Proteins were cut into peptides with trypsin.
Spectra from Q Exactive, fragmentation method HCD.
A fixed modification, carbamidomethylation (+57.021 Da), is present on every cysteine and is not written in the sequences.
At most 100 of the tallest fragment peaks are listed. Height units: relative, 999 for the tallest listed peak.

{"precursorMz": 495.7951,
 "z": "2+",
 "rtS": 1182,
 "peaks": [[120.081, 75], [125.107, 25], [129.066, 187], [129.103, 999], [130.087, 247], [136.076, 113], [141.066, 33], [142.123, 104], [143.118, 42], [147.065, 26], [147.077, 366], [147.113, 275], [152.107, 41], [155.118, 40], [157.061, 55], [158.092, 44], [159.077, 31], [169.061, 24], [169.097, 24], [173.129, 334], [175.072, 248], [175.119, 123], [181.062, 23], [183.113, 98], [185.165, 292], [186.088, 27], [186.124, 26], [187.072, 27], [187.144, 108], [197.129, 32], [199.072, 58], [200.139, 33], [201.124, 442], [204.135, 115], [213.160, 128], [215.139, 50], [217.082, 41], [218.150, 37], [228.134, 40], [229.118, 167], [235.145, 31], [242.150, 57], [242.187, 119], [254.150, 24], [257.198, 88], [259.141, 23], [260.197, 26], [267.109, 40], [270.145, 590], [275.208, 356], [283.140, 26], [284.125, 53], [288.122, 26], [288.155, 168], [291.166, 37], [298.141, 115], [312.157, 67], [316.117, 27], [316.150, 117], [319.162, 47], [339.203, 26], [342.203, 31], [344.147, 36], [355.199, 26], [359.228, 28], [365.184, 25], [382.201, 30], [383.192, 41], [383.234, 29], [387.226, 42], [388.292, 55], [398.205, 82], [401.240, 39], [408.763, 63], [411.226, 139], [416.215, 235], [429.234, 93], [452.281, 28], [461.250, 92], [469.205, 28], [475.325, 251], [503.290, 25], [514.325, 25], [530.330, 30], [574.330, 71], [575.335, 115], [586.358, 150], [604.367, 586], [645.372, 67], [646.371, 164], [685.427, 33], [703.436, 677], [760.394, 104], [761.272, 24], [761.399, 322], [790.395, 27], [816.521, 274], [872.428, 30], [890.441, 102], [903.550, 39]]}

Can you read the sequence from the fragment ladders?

The precursor, m/z 495.7951 with charge state 2+, has neutral mass 989.576 Da.

y series, C-terminal end first, starting from the mass of water plus a proton (19.018):
y1 147.113: +128.095 = K
y2 275.208: +128.095 = K
y3 388.292: +113.084 = L/I
y4 475.325: +87.033 = S
y5 604.367: +129.042 = E
y6 703.436: +99.069 = V
y7 816.521: +113.085 = L/I
y8 903.550: +87.029 = S
Final y -> MH+: 87.03 = S

b ions: N-terminus first, starting mass one proton (1.007):
b2 175.072: +174.065 = possibly S + S
b3 288.155: +113.083 = L/I
b4 387.226: +99.071 = V

SSLVESIKK is the matched peptide, and its calculated mass is 989.576 Da. Caveat: nothing in these steps tells L from I.

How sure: 99%
Fragment assignments: y1+ = 147.113, y2+ = 275.208, y3+ = 388.292, y4+ = 475.325, y5+ = 604.367, y6+ = 703.436, y7+ = 816.521, y7++ = 408.763, y8+ = 903.550, y8++ = 452.281, b2+ = 175.072, b3+ = 288.155, b4+ = 387.226, y1-H2O+ = 129.103, y1-NH3+ = 130.087, y2-H2O+ = 257.198, y5-H2O+ = 586.358, y6-H2O+ = 685.427, b2-H2O+ = 157.061, b3-H2O+ = 270.145, a2+ = 147.077, a4+ = 359.228, int(VES-H2O) = 298.141, int(VES) = 316.150, int(LVE) = 342.203, int(SLVE) = 429.234
Apparently also in the isolation window: VEDALNATR (2+), giving y1+ = 175.119, b2+ = 229.118, b3+ = 344.147, y4+ = 461.250, y5+ = 574.330, y6+ = 645.372, y7+ = 760.394